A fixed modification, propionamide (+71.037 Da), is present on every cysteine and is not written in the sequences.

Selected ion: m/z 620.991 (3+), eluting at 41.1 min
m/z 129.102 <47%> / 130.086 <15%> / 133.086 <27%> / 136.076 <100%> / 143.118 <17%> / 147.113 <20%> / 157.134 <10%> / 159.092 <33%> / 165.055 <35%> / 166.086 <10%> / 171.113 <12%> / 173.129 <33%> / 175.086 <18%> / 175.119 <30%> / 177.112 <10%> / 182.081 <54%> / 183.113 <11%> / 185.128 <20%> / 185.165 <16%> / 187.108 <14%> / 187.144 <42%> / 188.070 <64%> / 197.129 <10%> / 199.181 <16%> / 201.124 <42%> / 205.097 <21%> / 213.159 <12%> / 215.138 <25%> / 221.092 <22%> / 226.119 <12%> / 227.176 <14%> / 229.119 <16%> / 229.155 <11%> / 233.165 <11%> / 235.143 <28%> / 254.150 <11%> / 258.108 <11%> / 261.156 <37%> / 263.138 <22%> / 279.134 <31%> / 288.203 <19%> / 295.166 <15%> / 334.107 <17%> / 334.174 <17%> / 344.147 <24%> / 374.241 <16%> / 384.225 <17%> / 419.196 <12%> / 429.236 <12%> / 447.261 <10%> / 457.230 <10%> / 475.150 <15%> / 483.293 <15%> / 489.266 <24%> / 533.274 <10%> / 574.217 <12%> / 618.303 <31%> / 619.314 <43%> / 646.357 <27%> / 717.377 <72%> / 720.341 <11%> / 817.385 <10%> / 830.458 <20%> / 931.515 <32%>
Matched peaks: 147.113 y1 +K, 261.156 y2 +N, 374.241 y3 +I, 489.266 y4 +D, 618.303 y5 +E, 717.377 y6 +V, 830.458 y7 +I, 931.515 y8 +T, 334.107 b3 +MSD, 817.385 b8, 129.102 y1-H2O, 130.086 y1-NH3
Assignment: MSDILAEGITIVEDINK (0.99)
Chemical formula: C80H137N19O29S
Protein match: Syntaxin-binding protein 2 (STXBP2, Q15833)
Residues: 47-63
Measured neutral mass: 1859.951 Da

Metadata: Organism: Homo sapiens. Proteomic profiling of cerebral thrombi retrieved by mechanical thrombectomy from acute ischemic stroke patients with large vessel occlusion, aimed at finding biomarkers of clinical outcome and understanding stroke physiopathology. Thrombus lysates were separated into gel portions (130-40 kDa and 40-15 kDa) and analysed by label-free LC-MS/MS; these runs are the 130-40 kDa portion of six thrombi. The sample: material: cerebral thrombus; clinical group: acute ischemic stroke with large vessel occlusion; treatment: mechanical thrombectomy; extract: gel portion 130-40 kDa, in-gel tryptic digest. Cleaved with trypsin. Mass spectrometer Q Exactive, fragmentation HCD.